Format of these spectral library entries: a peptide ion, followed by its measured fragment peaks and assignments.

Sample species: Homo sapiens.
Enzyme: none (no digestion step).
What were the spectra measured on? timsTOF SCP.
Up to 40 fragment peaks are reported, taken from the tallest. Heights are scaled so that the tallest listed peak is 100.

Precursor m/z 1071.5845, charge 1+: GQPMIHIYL
251.153/10% = int. IH
277.160/3% = y2-H2O
283.144/7% = b3
338.190/3%
342.182/10% = int. PMI
359.214/4%
364.237/13% = int. IHI
369.183/5%
386.186/4% = a4
396.210/3%
397.157/3% = b4-NH3
410.186/9%
414.183/13% = b4
416.233/4%
436.231/6%
442.222/5%
451.252/12%
479.246/43% = int. PMIH
482.261/4%
488.264/4%
499.270/6% = a5
523.275/7%
527.267/26% = b5
545.311/53% = y4
555.292/3%
564.328/7%
592.331/22% = int. PMIHI
619.303/5%
620.330/12%
636.330/34% = a6
647.289/4% = b6-NH3
658.390/10% = y5
664.324/100% = b6
732.384/6%
749.414/23% = a7
755.397/4% = int. PMIHIY
777.413/39% = b7
886.494/19% = y7
923.465/4% = b8-NH3
941.477/11%
Reliability: 99%

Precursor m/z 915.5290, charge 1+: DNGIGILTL
284.201/8% = int. IGI
287.099/27% = b3
328.224/10% = y3-H2O
355.169/14%
372.191/14% = a4
385.246/14% = int. GILT
400.187/30% = b4
410.238/11%
412.184/18%
438.234/8%
439.196/11% = b5-H2O
440.180/66% = b5-NH3
442.263/8%
454.297/8%
457.208/48% = b5
468.248/26%
480.287/9%
498.333/17% = y5-H2O
513.247/11%
516.338/11% = y5
524.286/14%
525.268/78%
535.251/28%
542.293/32% = a6
552.273/19% = b6-H2O
553.263/100% = b6-NH3
570.289/48% = b6
626.323/9%
638.347/10%
653.325/14%
655.375/26% = a7
665.359/27% = b7-H2O
666.350/16% = b7-NH3
683.369/23% = b7
686.446/8% = y7
749.383/9%
756.424/11% = a8
766.414/24% = b8-H2O
784.422/16% = b8
897.512/24% = precursor-H2O
Reliability: 99%

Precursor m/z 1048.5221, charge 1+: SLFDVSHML
261.124/7%
263.113/11%
269.113/8% = int. HM
334.180/6%
356.142/20% = int. SHM
363.171/7%
400.203/56% = y3
421.189/10%
435.227/7% = a4
439.196/7% = int. DVSH
449.203/9% = int. FDVS
463.221/29% = b4
469.230/11% = y4-H2O
487.233/92% = y4
503.253/6%
526.251/9%
555.251/11%
559.289/9%
562.292/20% = b5
586.305/26% = y5
588.288/7%
590.285/6%
603.294/9%
613.300/8%
631.310/32% = b6-H2O
649.322/34% = b6
654.327/12%
701.343/10% = y6
740.381/30%
753.623/7%
758.388/65% = a7
768.372/66% = b7-H2O
786.383/100% = b7
831.399/6%
841.431/6%
848.395/15% = y7
889.428/15% = a8
917.427/70% = b8
936.436/6%
1030.495/9% = precursor-H2O
Reliability: 99%

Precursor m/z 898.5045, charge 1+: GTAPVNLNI
311.175/12% = int. PVN
359.233/4% = y3
382.212/5% = int. APVN
424.259/17% = int. PVNL
426.238/9% = b5
456.246/5% = y4-NH3
473.275/13% = y4
495.272/13%
505.244/6%
521.266/8%
523.253/30% = b6-NH3
538.300/13% = int. PVNLN
539.285/7%
540.283/16% = b6
555.295/6%
564.314/4%
582.324/5%
608.346/4%
609.338/7%
618.328/12%
624.372/4%
625.370/10% = a7
635.352/21% = b7-H2O
636.339/39% = b7-NH3
652.371/14% = y6-NH3
653.365/58% = b7
669.395/100% = y6
705.376/6%
722.403/4%
733.350/5%
740.433/24% = y7
749.397/6% = b8-H2O
750.382/17% = b8-NH3
767.410/21% = b8
836.457/8%
863.467/14%
864.458/6%
880.493/10% = precursor-H2O
881.481/22% = precursor-NH3
900.452/7%
Reliability: 99%

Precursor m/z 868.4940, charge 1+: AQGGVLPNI
246.147/3% = y2
285.158/4%
297.157/7%
299.208/3%
313.189/3%
314.157/8%
325.158/12%
326.174/4%
327.202/13% = int. GGVL
342.180/4% = int. QGGV
343.200/91% = y3
368.195/5%
370.246/7%
385.222/14% = a5
396.191/5% = b5-NH3
398.243/25%
410.238/9%
411.253/3%
413.217/34% = b5
415.267/9%
427.236/10%
438.238/21%
455.264/7%
456.284/65% = y4
481.280/17%
498.305/58% = a6
508.290/8% = b6-H2O
509.274/24% = b6-NH3
526.300/100% = b6
594.360/3%
623.352/10% = b7
651.381/3%
669.393/11% = y7
720.370/3% = b8-NH3
737.396/15% = b8
738.387/4% = b8 isotope
797.454/4% = y8
833.450/4%
850.481/5% = precursor-H2O
851.469/18% = precursor-NH3
Reliability: 95%

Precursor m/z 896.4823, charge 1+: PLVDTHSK
311.136/4%
324.214/5%
354.200/4%
416.252/5%
425.246/6% = b4
471.238/6%
472.254/18% = y4
477.309/4%
500.284/3%
526.286/7% = b5
536.292/4%
537.169/4%
556.289/3%
573.299/3%
584.381/3%
587.282/10% = y5
611.277/3%
617.348/3%
624.299/4%
635.354/8% = a6
640.421/4%
663.349/13% = b6
680.404/5%
687.348/5%
750.373/17% = b7
757.209/3%
764.398/6%
766.413/3%
768.461/5%
782.466/8%
794.428/4%
834.442/8%
868.565/7%
869.450/3%
870.507/6%
878.487/32% = precursor-H2O
879.517/10%
898.118/4%
898.527/100%
901.315/3%
Reliability: 99%